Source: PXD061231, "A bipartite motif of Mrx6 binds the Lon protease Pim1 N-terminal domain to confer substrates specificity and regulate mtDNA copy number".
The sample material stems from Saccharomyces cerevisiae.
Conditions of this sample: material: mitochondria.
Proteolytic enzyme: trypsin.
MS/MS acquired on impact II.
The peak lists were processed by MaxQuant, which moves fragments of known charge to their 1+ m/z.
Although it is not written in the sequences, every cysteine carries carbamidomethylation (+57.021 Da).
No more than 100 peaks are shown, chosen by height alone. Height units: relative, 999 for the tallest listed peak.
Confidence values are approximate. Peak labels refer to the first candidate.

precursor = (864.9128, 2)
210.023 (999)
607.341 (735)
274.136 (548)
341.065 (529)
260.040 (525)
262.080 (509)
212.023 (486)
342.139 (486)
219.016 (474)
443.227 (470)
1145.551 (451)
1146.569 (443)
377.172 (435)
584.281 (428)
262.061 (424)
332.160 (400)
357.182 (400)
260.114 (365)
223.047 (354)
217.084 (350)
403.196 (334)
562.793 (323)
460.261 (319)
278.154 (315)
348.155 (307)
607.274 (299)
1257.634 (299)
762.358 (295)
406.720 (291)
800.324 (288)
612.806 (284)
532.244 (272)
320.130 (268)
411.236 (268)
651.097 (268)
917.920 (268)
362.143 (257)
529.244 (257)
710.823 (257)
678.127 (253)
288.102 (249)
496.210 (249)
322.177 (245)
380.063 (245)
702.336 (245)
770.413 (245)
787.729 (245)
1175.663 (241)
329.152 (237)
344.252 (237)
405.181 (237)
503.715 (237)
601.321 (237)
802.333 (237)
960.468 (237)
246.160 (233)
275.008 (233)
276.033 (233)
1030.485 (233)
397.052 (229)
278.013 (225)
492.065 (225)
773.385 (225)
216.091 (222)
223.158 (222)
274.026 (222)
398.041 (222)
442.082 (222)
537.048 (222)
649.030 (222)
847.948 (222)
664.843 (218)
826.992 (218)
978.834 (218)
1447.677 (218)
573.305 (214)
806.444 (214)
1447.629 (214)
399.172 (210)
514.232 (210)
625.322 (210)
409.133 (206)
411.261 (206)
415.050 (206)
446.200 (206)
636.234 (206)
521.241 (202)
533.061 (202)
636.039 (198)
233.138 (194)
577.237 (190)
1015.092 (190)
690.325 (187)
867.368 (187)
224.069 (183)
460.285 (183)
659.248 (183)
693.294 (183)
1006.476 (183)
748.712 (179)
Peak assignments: 607.341: y5; 770.413: y6; 1145.551: y9; 584.281: b5; 1030.485: y8-18; 403.196: b4-18
Candidates: {"FSVSYPDYYPYSLK": "60%"}
Neutral mass: 1727.811 Da